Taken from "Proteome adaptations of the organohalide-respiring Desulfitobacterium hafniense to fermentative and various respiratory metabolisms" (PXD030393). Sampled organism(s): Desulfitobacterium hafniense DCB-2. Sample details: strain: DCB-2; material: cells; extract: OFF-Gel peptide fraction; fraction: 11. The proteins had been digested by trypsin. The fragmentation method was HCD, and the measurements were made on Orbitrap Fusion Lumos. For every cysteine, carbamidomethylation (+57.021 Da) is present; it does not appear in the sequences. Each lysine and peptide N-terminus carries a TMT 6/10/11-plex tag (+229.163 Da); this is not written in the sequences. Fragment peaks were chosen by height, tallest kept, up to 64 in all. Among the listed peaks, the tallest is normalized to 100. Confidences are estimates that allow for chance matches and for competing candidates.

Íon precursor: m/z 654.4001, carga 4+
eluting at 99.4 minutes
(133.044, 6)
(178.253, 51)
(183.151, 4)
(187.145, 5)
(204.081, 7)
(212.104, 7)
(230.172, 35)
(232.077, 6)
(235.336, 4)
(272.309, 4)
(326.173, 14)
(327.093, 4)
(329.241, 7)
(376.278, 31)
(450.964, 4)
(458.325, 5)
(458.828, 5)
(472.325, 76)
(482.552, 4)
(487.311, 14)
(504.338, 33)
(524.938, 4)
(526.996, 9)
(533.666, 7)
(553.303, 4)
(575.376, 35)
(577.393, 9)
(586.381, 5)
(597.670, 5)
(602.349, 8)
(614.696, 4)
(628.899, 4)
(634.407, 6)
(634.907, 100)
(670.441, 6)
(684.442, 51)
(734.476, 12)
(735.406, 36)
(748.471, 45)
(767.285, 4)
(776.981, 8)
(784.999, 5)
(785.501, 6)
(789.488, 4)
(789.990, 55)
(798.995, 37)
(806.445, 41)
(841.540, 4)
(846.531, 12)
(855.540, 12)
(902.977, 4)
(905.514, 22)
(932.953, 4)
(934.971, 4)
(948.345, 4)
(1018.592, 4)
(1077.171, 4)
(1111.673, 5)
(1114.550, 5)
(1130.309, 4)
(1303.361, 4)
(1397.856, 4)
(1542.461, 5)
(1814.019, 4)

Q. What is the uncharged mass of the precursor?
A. Subtract 1.00728 from the m/z and multiply the result by 4: 2613.571 Da.

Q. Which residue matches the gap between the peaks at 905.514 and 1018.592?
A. Peak-to-peak difference 113.078; matches leucine or isoleucine (L/I), residue mass 113.084.

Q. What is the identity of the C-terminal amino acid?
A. It is lysine (K).

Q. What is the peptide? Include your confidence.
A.
1. VASVKPLDVQTIVACAQK | 99%

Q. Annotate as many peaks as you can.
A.
immonium C(cam)	133.044
int. AC-CO	204.081
tag ion	230.172
int. AC	232.077
int. PLD	326.173
b1	329.241
y1	376.278
b5++	472.325
b3	487.311
y2	504.338
int. PLDVQ	553.303
y3	575.376
b7++	577.393
b4	586.381
b8++	634.907
b9++	684.442
y4	735.406
b10++	748.471
b11-H2O++	789.990
b11++	798.995
y5	806.445
b12-H2O++	846.531
b12++	855.540
y6	905.514
y7	1018.592

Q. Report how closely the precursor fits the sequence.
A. The theoretical value, m/z 654.3947, yields a relative error of +8.3 ppm.

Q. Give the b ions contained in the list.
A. b1, b3, b4, b5, b7, b8, b9, b10, b11 and b12.